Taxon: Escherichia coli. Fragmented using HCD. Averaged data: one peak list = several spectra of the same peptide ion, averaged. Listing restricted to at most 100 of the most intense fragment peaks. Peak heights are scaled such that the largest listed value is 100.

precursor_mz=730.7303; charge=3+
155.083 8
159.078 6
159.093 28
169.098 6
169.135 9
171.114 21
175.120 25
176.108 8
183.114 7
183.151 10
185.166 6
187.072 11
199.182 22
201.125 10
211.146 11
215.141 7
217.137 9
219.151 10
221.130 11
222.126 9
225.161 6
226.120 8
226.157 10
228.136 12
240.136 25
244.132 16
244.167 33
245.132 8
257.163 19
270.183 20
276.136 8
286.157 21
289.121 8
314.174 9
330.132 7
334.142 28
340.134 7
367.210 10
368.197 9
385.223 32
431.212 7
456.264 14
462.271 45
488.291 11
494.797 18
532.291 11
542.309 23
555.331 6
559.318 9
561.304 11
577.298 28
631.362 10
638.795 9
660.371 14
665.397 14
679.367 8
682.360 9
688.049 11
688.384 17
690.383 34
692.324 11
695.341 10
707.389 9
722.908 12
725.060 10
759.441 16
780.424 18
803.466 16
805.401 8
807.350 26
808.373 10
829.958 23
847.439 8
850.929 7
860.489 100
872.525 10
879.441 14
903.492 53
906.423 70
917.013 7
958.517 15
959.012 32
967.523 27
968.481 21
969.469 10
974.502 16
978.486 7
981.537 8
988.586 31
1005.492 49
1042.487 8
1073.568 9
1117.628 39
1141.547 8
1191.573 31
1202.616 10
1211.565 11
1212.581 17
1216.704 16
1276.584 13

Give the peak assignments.
int GL 171.11
y1 175.12
int VT-18 183.11
int VT 201.13
b3-17 240.14
b3 257.16
int QF 276.14
int VDD 330.13
b4-18 367.21
b4-17 368.20
b4 385.22
b8^2 431.21
y4 462.27
y9^2 494.80
b5 532.29
y10^2 559.32
y5 577.30
b6 631.36
y12^2 665.40
y18^3 688.05
y18^3 isotope 688.38
y6 690.38
y13^2 722.91
p-17^3 725.06
y14^2 780.42
y7 803.47
y15^2 829.96
y8 860.49
y16^2 903.49
y17-18^2 958.52
y17-17^2 959.01
y17^2 967.52
b9 974.50
y9 988.59
b10 1073.57
y10 1117.63
b11 1202.62
y11 1216.70

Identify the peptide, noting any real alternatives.
AGKQFVDDLVEKGLLDSVTR
Posterior probability: 0.99